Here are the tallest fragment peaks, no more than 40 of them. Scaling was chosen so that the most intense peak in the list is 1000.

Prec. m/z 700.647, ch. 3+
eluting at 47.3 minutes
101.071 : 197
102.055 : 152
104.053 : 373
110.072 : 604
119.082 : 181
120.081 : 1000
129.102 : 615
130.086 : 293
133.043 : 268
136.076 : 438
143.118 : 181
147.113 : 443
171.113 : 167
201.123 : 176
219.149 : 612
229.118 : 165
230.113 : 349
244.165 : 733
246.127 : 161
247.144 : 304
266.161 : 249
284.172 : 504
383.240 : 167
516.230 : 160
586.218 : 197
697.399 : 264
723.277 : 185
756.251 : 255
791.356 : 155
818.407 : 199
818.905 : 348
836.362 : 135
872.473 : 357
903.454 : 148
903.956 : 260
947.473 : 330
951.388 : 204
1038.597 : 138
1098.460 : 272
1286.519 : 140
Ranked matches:
  C(cam)SYTEDAQC(cam)IDGTIEIPK [60%]
  something unlisted [40%]
Matched peaks:
101.071 : 197 [imm. Q]
102.055 : 152 [imm. E]
104.053 : 373 [unknown]
110.072 : 604 [unknown]
119.082 : 181 [unknown]
120.081 : 1000 [unknown]
129.102 : 615 [y1-18]
130.086 : 293 [y1-17]
133.043 : 268 [a1]
136.076 : 438 [imm. Y]
143.118 : 181 [unknown]
147.113 : 443 [y1]
171.113 : 167 [unknown]
201.123 : 176 [unknown]
219.149 : 612 [unknown]
229.118 : 165 [unknown]
230.113 : 349 [unknown]
244.165 : 733 [y2]
246.127 : 161 [unknown]
247.144 : 304 [unknown]
266.161 : 249 [unknown]
284.172 : 504 [unknown]
383.240 : 167 [unknown]
516.230 : 160 [unknown]
586.218 : 197 [unknown]
697.399 : 264 [unknown]
723.277 : 185 [unknown]
756.251 : 255 [b6]
791.356 : 155 [unknown]
818.407 : 199 [unknown]
818.905 : 348 [unknown]
836.362 : 135 [unknown]
872.473 : 357 [y8]
903.454 : 148 [unknown]
903.956 : 260 [unknown]
947.473 : 330 [unknown]
951.388 : 204 [unknown]
1038.597 : 138 [unknown]
1098.460 : 272 [unknown]
1286.519 : 140 [unknown]
Looks chimeric with: VFTQEADLSGITDDHELEVSQVVHK (4+), giving b2 247.144, y2 284.172, y3 383.240, y6 697.399, b7 791.356, y9 1038.597

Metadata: Digestion of the proteins employed trypsin. Spectra from Q Exactive HF-X.